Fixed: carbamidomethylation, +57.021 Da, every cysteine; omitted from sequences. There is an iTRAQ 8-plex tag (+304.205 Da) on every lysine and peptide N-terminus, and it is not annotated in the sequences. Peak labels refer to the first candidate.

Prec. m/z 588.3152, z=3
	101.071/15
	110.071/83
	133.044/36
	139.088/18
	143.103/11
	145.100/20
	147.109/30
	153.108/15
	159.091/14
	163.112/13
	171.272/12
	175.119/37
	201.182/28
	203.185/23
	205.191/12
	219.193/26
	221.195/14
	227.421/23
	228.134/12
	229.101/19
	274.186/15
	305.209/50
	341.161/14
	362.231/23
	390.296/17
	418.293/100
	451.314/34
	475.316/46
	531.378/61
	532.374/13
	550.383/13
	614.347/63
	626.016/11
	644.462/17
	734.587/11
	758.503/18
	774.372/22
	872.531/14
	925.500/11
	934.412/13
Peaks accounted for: 175.12 y1 +R, 274.19 y2 +V, 614.35 y5 +PGW, 774.37 y6 +C, 934.41 y7 +C, 418.29 b1 +I, 531.38 b2 +L, 644.46 b3 +L, 758.50 b4 +N, 390.30 a1, 341.16 internal-PGW, 133.04 imm(C(cam)), 159.09 imm(W), 305.21 intact tag
Suggested sequence: ILLNACCPGWVR (firm, 99%)
Modified residues: only the fixed ones | Chemical formula: C71[13C]7H127N22[15N]O19S2 | Share of listed intensity explained: 46% | Bond coverage: 9 of 11 | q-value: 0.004 | Neutral mass: 1761.924 Da

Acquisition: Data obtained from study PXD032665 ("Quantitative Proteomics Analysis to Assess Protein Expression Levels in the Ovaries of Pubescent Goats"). The analysed material came from Capra hircus. Sample conditions: strain: Anhui white goat; material: ovary; itraq mix: prepubertal and pubertal ovaries. Digestion of the proteins employed trypsin. The experiment used Q Exactive HF as its mass spectrometer.